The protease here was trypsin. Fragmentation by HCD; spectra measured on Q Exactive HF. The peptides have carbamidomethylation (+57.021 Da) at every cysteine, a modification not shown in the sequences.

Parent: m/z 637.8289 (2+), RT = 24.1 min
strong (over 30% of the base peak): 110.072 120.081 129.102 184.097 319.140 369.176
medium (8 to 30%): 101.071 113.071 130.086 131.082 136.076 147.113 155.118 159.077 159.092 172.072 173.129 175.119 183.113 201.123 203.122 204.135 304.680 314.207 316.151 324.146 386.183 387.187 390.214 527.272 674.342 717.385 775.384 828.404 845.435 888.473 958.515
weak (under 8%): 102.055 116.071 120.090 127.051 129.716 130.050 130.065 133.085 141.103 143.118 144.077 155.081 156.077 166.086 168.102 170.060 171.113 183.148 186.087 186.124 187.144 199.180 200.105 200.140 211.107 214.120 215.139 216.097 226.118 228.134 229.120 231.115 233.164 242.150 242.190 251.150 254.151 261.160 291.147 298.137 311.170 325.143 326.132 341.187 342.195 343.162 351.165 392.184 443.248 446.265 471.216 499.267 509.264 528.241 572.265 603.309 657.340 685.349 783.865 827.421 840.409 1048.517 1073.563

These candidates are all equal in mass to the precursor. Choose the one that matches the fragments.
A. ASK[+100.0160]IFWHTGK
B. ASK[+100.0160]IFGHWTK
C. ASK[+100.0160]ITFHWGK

C fits best. Matched b and y ions per candidate: 6 for A, 5 for B and 9 for C.

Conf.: 99%
Assignments: H immonium = 110.072; F immonium = 120.081; y1-H2O = 129.102; y1-NH3 = 130.086; a2 = 131.082; y1 = 147.113; b2 = 159.077; W immonium = 159.092; y2-H2O = 186.124; y2 = 204.135; b3-H2O = 369.176; internal TFH = 386.183; b3 = 387.187; y3 = 390.214; internal K[+100.0160]IT = 443.248; internal FHW = 471.216; internal ITFH = 499.267; y4-H2O = 509.264; y4 = 527.272; internal TFHW = 572.265; y5 = 674.342; y6 = 775.384; y7 = 888.473